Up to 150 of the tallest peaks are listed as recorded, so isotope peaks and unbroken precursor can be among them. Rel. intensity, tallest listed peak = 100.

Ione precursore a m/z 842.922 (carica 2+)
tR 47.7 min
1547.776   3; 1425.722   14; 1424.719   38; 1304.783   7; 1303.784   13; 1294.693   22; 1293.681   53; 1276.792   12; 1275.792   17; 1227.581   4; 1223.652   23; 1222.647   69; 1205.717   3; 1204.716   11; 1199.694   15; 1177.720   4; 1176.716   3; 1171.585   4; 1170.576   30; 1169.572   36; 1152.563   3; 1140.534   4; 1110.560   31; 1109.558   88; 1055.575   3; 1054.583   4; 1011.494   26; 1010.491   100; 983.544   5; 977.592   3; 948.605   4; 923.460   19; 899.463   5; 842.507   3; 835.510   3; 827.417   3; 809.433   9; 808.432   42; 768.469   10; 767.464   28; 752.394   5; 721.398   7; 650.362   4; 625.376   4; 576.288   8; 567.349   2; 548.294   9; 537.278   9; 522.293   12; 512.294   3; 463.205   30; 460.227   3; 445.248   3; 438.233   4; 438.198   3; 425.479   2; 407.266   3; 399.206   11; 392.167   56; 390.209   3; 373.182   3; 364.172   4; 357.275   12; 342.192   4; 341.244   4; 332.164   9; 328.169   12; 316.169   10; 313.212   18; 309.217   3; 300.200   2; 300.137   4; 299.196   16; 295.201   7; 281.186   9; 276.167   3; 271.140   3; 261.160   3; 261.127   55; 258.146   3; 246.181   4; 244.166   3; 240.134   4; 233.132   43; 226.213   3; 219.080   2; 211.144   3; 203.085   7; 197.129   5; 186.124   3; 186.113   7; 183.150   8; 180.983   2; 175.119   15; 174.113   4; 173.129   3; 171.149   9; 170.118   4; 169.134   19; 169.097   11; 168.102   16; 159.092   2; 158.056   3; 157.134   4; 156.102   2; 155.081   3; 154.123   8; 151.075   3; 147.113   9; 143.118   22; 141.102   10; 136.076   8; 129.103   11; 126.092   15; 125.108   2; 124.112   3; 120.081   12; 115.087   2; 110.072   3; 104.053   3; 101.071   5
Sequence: M(ox)LMALVSDSALFNTR
ID confidence: secure
Other contenders: none
Calculated mass: 1683.8324 Da
Bonds covered: 13 of 14
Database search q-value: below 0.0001
Taxon: Mus musculus
Identified fragments: 104.05: M immonium, 120.08: F immonium, 175.12: y1, 197.13: b2-CH4SO, 203.09: int MA, 233.13: a2, 261.13: b2, 261.16: int LF, 276.17: y2, 316.17: int LMA, 328.17: b3-CH4SO, 364.17: a3, 373.18: y3-NH3, 390.21: y3, 392.17: b3, 399.21: b4-CH4SO, 463.21: b4, 512.29: b5-CH4SO, 537.28: y4, 548.29: a5, 576.29: b5, 650.36: y5, 721.40: y6, 808.43: y7, 809.43: y7 13C, 923.46: y8, 1010.49: y9, 1011.49: y9 13C, 1109.56: y10, 1110.56: y10 13C, 1222.65: y11, 1223.65: y11 13C, 1293.68: y12, 1294.69: y12 13C, 1424.72: y13, 1425.72: y13 13C

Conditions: The specimen is from Mus musculus. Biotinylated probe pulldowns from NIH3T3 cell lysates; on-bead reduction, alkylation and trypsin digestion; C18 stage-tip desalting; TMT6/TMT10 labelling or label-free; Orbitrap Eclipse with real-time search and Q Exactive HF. Experimental condition: strain: NIH3T3; material: cell lysate; extract: biotinylated 20(S)-hydroxycholesterol probe pulldown. Proteins were subjected to digestion with trypsin. Fragment ions were generated by HCD.